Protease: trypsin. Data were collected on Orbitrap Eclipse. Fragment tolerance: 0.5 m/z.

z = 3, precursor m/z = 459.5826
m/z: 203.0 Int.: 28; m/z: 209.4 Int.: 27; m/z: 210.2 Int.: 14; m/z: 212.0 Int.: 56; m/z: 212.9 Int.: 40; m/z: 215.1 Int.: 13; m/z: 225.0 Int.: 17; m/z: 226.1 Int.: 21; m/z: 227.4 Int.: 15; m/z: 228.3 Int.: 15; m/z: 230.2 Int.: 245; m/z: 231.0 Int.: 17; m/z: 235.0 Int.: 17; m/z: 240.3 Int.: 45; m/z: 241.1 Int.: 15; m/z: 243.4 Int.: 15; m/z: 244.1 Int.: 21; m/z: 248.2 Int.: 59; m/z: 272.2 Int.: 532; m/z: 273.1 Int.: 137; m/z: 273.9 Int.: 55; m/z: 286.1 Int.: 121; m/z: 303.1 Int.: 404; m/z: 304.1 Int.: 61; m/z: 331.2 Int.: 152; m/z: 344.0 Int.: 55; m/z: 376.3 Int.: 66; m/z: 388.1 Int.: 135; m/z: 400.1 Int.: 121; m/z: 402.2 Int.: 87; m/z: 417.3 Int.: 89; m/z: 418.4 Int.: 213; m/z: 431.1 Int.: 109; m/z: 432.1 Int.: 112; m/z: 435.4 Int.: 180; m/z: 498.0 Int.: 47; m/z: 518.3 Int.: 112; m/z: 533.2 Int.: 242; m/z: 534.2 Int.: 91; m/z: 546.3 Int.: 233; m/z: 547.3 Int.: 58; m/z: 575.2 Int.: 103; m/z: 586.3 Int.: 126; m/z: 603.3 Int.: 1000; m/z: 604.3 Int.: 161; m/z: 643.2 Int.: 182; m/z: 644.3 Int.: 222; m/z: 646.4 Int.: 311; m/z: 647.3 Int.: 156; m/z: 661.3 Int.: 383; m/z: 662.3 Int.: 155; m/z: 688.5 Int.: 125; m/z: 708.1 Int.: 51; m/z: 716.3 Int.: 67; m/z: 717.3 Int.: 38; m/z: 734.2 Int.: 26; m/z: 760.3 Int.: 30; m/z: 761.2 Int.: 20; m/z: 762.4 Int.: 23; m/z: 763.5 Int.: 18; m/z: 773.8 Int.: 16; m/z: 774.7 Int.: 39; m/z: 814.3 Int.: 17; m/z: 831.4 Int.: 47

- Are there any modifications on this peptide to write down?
  Yes, specifically a TMT 6/10/11-plex tag on the N-terminus.

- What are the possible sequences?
  (+229.16)-TSQGLQTEQR
How sure: firm

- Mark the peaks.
  286.1 y2-NH3, 303.1 y2, 331.2 b1 or y5^2+, 388.1 y6^2+, 432.1 y3, 518.3 a3, 533.2 y4, 534.2 y4 isotope, 546.3 b3, 547.3 b3 isotope, 586.3 b4-NH3, 603.3 b4, 604.3 b4 isotope, 643.2 y5-H2O, 644.3 y5-NH3, 661.3 y5, 662.3 y5 isotope, 716.3 b5, 717.3 b5 isotope, 831.4 y7

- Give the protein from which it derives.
  Complement C3 (C3, P01027), residues 647 to 656.

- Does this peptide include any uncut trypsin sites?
  There are none.

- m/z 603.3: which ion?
  The peak at m/z 603.3 is the ion b4, which here means the first 4 residues (TSQG), charge 1+.